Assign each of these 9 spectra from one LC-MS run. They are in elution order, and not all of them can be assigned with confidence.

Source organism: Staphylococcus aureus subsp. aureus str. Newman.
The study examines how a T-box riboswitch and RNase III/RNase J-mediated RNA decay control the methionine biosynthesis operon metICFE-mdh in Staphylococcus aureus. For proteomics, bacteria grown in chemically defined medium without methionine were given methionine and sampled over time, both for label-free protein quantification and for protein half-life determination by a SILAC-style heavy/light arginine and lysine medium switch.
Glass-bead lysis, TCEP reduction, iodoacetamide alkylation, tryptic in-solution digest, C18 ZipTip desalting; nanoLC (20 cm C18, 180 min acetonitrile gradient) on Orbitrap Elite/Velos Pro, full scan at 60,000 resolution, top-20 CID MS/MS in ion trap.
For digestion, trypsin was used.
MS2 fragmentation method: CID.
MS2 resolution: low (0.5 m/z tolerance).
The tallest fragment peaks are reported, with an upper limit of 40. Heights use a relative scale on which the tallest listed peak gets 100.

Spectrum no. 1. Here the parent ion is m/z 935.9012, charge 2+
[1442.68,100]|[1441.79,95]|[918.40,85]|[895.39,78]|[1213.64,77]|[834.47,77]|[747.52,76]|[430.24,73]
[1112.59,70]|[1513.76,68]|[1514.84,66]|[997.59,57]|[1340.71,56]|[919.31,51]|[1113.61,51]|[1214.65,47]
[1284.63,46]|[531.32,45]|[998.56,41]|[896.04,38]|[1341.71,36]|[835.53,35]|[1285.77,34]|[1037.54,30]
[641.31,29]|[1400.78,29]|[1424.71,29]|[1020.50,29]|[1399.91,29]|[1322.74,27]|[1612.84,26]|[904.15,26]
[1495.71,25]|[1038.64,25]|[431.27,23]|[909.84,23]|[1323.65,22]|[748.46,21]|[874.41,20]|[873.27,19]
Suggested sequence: [Carbamidomethyl]-SNVNDATDYSSETPEGK (confidence 30%) or none of these (confidence 70%)
Assignments:
430.24 y4
531.32 y5
747.52 y7
834.47 y8
997.59 y9
1112.59 y10
1213.64 y11
1284.63 y12
1513.76 y14
1612.84 y15
874.41 b8
1037.54 b9
1340.71 b12
1441.79 b13
1495.71 y14-18
641.31 b6-17
1020.50 b9-17
1322.74 b12-18
1424.71 b13-17
431.27 y4 M+1
748.46 y7 M+1
835.53 y8 M+1
998.56 y9 M+1
1038.64 b9 M+1
1113.61 y10 M+1
1214.65 y11 M+1
1285.77 y12 M+1
1341.71 b12 M+1
1442.68 b13 M+1
1514.84 y14 M+1

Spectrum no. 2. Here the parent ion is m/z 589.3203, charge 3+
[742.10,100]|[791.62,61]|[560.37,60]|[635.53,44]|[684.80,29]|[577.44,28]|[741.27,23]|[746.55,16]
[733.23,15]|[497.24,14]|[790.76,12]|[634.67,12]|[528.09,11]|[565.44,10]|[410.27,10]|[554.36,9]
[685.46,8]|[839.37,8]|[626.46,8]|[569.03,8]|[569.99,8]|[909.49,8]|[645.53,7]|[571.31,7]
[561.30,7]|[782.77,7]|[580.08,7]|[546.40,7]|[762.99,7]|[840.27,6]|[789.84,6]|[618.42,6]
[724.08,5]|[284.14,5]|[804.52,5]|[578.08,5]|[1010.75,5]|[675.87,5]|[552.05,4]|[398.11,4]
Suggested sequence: SPVNVMQTYTVK[Label:13C(6)15N(2)]PGTK[Label:13C(6)15N(2)] (confidence 99%)
Chemical formula: C65[13C]12H128N16[15N]4O24S; Monoisotopic mass: 1764.9415 Da; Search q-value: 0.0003
Assignments:
410.27 y4
546.40 y5
645.53 y6
746.55 y7
909.49 y8
1010.75 y9
635.53 y11^2
684.80 y12^2
742.10 y13^2
791.62 y14^2
528.09 y14^3
560.37 y15^3
284.14 b3
398.11 b4
497.24 b5
626.46 y11-18^2
675.87 y12-18^2

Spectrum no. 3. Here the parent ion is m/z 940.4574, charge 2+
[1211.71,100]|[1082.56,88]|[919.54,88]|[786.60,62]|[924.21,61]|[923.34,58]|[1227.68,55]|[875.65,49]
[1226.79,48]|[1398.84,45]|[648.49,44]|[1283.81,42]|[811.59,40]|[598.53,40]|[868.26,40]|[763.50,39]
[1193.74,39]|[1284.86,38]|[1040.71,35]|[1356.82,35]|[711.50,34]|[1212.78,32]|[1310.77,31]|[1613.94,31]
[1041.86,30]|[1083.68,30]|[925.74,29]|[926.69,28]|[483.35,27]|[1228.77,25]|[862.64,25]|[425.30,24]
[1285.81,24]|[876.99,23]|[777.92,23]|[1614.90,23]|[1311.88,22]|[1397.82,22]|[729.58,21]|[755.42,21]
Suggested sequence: MK[Label:13C(6)15N(2)]EQEWDDVIDTNLK[Label:13C(6)15N(2)] (confidence 80%) or none of these (confidence 20%)
Assignments:
483.35 y4
598.53 y5
711.50 y6
925.74 y8
1040.71 y9
1226.79 y10
1397.82 b11

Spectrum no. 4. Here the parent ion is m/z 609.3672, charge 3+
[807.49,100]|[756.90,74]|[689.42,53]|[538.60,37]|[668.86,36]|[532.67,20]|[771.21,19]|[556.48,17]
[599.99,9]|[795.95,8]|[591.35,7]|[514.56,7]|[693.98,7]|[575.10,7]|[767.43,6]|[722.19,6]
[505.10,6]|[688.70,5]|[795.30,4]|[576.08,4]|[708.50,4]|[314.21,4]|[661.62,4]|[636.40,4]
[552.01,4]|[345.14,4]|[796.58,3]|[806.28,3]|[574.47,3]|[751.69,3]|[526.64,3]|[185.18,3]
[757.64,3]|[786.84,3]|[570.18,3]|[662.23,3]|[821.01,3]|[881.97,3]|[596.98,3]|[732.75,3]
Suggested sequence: VITPELNGSILPGITR[Label:13C(6)15N(4)]K[Label:13C(6)15N(2)] (confidence 90%)
Chemical formula: C69[13C]12H142N16[15N]6O24; Monoisotopic mass: 1825.0792 Da; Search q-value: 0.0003; Species: Staphylococcus aureus
Assignments:
689.42 y6
708.50 y13^2
756.90 y14^2
807.49 y15^2
538.60 y15^3
314.21 b3
767.43 b7
574.47 y5-18
532.67 y15-18^3
185.18 a2

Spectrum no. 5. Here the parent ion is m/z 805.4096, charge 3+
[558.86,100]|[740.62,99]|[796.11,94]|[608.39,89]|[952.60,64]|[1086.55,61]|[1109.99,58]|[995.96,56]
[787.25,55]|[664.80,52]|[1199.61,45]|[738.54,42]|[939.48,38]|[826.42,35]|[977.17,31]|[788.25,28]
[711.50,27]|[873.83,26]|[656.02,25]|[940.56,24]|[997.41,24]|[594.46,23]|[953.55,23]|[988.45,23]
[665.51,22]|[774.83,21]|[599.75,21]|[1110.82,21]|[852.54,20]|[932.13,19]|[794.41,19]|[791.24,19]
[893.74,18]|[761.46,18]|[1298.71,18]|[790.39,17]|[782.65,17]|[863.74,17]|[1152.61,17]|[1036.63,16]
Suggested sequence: [Delta:H(2)C(2)]-QGIHPEYHQVIFLDTTTNFK (confidence 70%) or none of these (confidence 30%)
Assignments:
711.50 y6
826.42 y7
939.48 y8
1086.55 y9
1199.61 y10
1298.71 y11
782.65 y13^2
977.17 y16^2
988.45 b8
558.86 b9^2
608.39 b10^2
664.80 b11^2
738.54 b12^2
852.54 b14^2
1036.63 y17-18^2
656.02 b11-18^2
940.56 y8 M+1

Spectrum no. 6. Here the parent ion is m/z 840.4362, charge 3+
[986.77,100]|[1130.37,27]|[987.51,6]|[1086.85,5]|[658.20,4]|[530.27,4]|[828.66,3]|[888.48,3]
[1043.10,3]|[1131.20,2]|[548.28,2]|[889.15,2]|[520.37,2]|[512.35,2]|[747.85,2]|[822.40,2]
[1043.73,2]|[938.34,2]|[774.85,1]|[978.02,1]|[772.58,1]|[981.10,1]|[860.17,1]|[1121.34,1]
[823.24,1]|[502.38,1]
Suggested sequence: FLSSLPVGGIGLDFVH[Carbamidomethyl]DNGYNLK (confidence 15%) or FLSSLPVGGLGLDFVH[Carbamidomethyl]DNGYNLK (confidence 15%) or none of these (confidence 70%)
These differ only by I and L, which have the same mass.
Assignments (best match):
888.48 y16^2
986.77 y18^2
658.20 y18^3
1043.10 y19^2
1086.85 y20^2
548.28 b5
530.27 b5-18
1130.37 y21^2 or b21^2

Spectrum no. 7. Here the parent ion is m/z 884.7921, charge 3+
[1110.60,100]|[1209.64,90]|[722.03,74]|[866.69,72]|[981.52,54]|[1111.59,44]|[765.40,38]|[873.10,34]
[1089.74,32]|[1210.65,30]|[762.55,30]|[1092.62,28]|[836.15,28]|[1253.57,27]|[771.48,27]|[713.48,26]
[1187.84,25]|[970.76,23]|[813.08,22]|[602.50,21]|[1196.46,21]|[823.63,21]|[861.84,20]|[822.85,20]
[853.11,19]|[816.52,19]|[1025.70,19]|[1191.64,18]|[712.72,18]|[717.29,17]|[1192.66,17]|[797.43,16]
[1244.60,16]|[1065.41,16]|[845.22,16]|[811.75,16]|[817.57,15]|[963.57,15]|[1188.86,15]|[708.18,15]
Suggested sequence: FKSVNADQPLENVVEDTYQTIIK with an M+1 precursor (confidence 99%)
Chemical formula: C118H187N29O40; Monoisotopic mass: 2650.3490 Da; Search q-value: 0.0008; Species: Staphylococcus aureus
Assignments:
602.50 y5
765.40 y6
866.69 y7
981.52 y8
1110.60 y9
1209.64 y10
722.03 b13^2
771.48 b14^2
836.15 b15^2
1025.70 b18^2
1089.74 b19^2
1253.57 b22^2
963.57 y8-18
1092.62 y9-18
1191.64 y10-18
762.55 b7 or b14-18^2
1111.59 y9 M+1
1192.66 y10-18 M+1
1210.65 y10 M+1

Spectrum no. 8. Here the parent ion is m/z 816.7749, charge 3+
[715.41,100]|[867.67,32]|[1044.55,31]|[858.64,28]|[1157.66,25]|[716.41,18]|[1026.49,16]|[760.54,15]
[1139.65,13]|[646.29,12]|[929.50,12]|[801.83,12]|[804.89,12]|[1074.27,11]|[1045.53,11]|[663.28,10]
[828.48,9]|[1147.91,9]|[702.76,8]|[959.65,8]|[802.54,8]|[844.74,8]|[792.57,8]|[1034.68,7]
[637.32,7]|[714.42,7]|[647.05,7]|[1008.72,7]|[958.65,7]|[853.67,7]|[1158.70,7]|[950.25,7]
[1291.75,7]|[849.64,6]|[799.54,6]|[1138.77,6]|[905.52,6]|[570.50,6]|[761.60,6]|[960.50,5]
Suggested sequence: AK[Label:13C(6)15N(2)]QDVIELEGTVLDTLPNAMFK[Label:13C(6)15N(2)] (confidence 99%)
Chemical formula: C96[13C]12H178N22[15N]4O35S; Monoisotopic mass: 2447.2953 Da; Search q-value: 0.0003; Species: Staphylococcus aureus
Assignments:
715.41 y6
828.48 y7
929.50 y8
1044.55 y9
1157.66 y10
950.25 y17^2
663.28 b6
792.57 b7
905.52 b8
1034.68 b9
1291.75 b12
702.76 b13^2
760.54 b14^2
867.67 b16^2
1008.72 b19^2
1074.27 b20^2
1147.91 b21^2
1026.49 y9-18
1139.65 y10-18
858.64 b16-18^2
1138.77 b21-18^2
646.29 b12^2 or b6-17
716.41 y6 M+1
1045.53 y9 M+1
1158.70 y10 M+1

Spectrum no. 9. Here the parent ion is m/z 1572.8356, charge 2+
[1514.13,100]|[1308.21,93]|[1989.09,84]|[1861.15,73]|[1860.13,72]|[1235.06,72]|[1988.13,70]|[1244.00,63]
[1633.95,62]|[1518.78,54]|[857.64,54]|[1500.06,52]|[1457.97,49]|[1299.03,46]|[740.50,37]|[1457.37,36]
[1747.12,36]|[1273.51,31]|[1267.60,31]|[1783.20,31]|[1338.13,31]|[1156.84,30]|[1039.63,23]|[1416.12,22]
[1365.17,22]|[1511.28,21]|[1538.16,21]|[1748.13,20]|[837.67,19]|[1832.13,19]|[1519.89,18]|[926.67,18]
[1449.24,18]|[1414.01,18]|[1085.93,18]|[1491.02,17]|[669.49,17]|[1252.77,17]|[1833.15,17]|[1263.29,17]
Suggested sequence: LSLGVENYEDIERDIIQ[Deamidated]ALDKAQIGEIV (confidence 60%) or LSLGVENYEDIERDIIQALDKAQIGEIV with an M+1 precursor (confidence 15%) or LSLGVEN[Deamidated]YEDIERDIIQALDKAQIGEIV (confidence 15%)
The extra dalton could be deamidation or an isotope peak.
Species: Staphylococcus aureus
Assignments (best match):
857.64 y8
1085.93 y10
1156.84 y11
1783.20 y16
1518.78 b13
1633.95 b14
1747.12 b15
1860.13 b16
1365.17 b24^2
1457.97 b26^2
1491.02 a13
1832.13 a16
1519.89 b13 M+1
1748.13 b15 M+1
1861.15 b16 M+1